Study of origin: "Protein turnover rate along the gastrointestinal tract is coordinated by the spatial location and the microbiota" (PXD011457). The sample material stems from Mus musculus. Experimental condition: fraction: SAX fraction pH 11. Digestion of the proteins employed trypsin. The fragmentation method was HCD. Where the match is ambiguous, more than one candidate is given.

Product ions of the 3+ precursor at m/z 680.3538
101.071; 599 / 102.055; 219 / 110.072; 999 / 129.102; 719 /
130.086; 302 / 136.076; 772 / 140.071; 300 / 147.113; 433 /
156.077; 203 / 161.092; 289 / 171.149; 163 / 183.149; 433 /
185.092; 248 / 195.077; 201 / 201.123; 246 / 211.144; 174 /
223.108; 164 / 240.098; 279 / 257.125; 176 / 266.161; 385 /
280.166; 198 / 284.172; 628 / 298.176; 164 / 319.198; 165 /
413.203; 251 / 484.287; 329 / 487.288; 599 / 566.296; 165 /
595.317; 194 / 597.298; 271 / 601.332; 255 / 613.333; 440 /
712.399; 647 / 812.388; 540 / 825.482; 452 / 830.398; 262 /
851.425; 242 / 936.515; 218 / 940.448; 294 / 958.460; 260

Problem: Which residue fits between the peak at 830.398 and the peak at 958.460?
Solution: With a residue mass of 128.059, glutamine (Q) matches the gap of 128.062.

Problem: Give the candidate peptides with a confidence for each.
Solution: ETDIRSQQQQLVESLHK [99%]

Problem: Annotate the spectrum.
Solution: immonium H at 110.072 | y1-18 at 129.102 | y6 at 712.399 | y2 at 284.172 | immonium Q at 101.071 | b7-18 at 812.388 | y7 at 825.482 | y5 at 613.333 | y1 at 147.113 | y2-18 at 266.161 | y4 at 484.287 | y1-17 at 130.086 | b8-18 at 940.448 | b5-18 at 597.298 | b7 at 830.398 | b8 at 958.460 | internal SL at 201.123 | a1 at 102.055 | y8-17 at 936.515 | y5-18 at 595.317 | internal QQ at 257.125

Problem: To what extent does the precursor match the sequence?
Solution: theoretical_mz=680.3554; error=-2.3 ppm.